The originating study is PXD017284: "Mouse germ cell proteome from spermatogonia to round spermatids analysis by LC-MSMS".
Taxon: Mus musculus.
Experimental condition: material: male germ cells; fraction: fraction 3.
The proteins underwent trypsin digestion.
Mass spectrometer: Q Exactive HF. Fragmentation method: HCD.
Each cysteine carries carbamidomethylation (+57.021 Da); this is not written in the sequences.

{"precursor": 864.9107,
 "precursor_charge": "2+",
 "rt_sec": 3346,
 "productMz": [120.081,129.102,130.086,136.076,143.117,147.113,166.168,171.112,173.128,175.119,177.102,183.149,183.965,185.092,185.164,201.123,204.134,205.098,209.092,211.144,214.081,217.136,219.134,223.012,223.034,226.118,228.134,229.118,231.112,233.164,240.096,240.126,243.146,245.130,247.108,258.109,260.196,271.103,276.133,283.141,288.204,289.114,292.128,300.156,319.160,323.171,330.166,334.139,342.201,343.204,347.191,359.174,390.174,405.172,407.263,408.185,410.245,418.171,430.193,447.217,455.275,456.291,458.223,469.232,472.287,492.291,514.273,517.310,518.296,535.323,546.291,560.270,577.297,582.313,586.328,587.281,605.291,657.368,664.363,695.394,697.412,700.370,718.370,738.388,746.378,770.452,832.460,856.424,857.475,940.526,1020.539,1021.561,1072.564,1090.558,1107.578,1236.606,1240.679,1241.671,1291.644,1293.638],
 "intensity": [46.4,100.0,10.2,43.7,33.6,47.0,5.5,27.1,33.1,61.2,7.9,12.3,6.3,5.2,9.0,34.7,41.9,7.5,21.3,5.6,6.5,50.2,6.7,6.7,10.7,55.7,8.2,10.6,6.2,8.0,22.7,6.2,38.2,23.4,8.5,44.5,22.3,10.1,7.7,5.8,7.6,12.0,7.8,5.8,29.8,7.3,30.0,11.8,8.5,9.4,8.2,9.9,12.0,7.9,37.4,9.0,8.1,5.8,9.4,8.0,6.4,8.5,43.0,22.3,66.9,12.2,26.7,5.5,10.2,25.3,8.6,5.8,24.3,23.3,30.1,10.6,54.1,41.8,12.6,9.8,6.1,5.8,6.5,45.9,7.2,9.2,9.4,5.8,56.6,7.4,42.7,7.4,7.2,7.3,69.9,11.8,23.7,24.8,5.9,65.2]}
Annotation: 120.081 imm. F, 136.076 imm. Y, 175.119 y1+, 214.081 b3-H2O+, 271.103 b4-H2O+, 283.141 int. ANP, 288.204 y2+, 289.114 b4+, 292.128 int. SGF, 334.139 int. FGE, 418.171 b5-H2O+, 472.287 y4+, 586.328 y5+, 657.368 y6+, 770.452 y7+, 857.475 y8+, 1020.539 y9+, 1090.558 y10-NH3+, 1107.578 y10+, 1236.606 y11+, 1293.638 y12+
Best candidate: SGSGFGESYSLANPSIR
Posterior probability: 0.99
Runners-up: n/a
Mods: none
Molecular formula: C74H113N21O27
Calculated mass: 1727.8115 Da
Mass error: -2.7 ppm
Matched intensity: 30%
From protein: Chromatin-remodeling ATPase INO80 (Ino80, Q6ZPV2)
Residues: 489-505
Residues the ladder does not order: S1-G4, P14-S15